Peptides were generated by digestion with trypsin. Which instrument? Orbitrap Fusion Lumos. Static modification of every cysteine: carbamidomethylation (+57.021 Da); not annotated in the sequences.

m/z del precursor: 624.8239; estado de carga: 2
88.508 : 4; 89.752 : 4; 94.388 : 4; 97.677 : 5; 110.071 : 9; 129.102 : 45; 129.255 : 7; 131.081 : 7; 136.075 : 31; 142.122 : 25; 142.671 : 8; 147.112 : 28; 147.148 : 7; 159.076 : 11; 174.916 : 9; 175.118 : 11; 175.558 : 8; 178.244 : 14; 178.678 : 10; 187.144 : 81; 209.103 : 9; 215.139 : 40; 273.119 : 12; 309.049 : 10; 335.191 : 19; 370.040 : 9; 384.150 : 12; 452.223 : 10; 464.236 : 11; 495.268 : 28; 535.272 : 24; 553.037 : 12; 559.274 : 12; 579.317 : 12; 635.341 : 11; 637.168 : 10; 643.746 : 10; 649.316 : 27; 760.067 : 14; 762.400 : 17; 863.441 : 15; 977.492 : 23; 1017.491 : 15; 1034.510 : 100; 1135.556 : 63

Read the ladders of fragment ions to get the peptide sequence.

The precursor has m/z 624.8239 and charge 2+, which gives a neutral mass of 1247.633 Da.

Starting from water plus a proton (19.018), the y series reads from the C-terminus:
y1 147.112: +128.094 = K
y3 335.191: +188.079 = maybe G + M, or S + T; order not shown
y4 464.236: +129.045 = E
y5 535.272: +71.036 = A
y6 649.316: +114.044 = N
y7 762.400: +113.084 = L/I
y8 863.441: +101.041 = T
y(n) 977.492: +114.051 = a gap consistent with N, or G + G
y(n) 1034.510: +57.018 = G
y(n) 1135.556: +101.046 = T
Taking the last y ion from MH+ leaves 113.08 = L/I

Sequence with mass gaps: LTG<114.051>TLNAE<188.079>K. L stands for leucine or isoleucine, which have the same mass.

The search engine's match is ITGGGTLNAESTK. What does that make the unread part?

114.051: GG, 114.043 by calculation
188.079: ST, 188.080 by calculation
Peptide mass: 1247.636 Da (calculated).

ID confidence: near certain, 99%
Matched peaks: 147.112 is y1+, 335.191 is y3+, 464.236 is y4+, 535.272 is y5+, 649.316 is y6+, 762.400 is y7+, 863.441 is y8+, 977.492 is y10+, 1034.510 is y11+, 1135.556 is y12+, 215.139 is b2+, 129.102 is y1-H2O+, 452.223 is y9-NH3++, 1017.491 is y11-NH3+, 559.274 is y12-H2O++, 187.144 is a2+, 131.081 is internal-TG-CO, 159.076 is internal-TG, 273.119 is internal-TGGG